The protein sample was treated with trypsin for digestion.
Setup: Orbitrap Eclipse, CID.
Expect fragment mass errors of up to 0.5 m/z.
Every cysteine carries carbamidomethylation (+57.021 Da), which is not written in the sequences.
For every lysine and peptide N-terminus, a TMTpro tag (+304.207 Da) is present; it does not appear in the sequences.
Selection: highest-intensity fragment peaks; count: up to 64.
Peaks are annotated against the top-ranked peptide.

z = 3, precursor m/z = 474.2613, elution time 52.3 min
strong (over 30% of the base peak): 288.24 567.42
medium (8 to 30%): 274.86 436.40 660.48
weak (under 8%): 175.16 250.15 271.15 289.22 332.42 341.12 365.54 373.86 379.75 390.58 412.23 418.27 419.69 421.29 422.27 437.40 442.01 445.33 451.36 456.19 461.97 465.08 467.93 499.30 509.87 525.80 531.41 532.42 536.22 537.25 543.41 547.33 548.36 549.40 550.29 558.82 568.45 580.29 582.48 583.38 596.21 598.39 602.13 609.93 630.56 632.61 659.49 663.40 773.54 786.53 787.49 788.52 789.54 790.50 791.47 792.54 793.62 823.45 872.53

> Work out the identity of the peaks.
288.24 is y2 +IR | 550.29 is y4 +FD | 663.40 is y5 +I | 332.42 is y5²⁺ | 823.45 is y6 +C | 461.97 is y7²⁺ +V | 499.30 is b2 +GH | 598.39 is b3 +V | 379.75 is b4²⁺ +C | 436.40 is b5²⁺ +I | 567.42 is b7²⁺ +FD

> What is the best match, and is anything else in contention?
GHVCIFDIR - 99%

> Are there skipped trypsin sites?
None present.

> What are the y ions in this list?
y2, y4, y5, y6 and y7.

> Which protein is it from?
DmX-like protein 2 (DMXL2, Q8TDJ6), residues 2922 to 2930.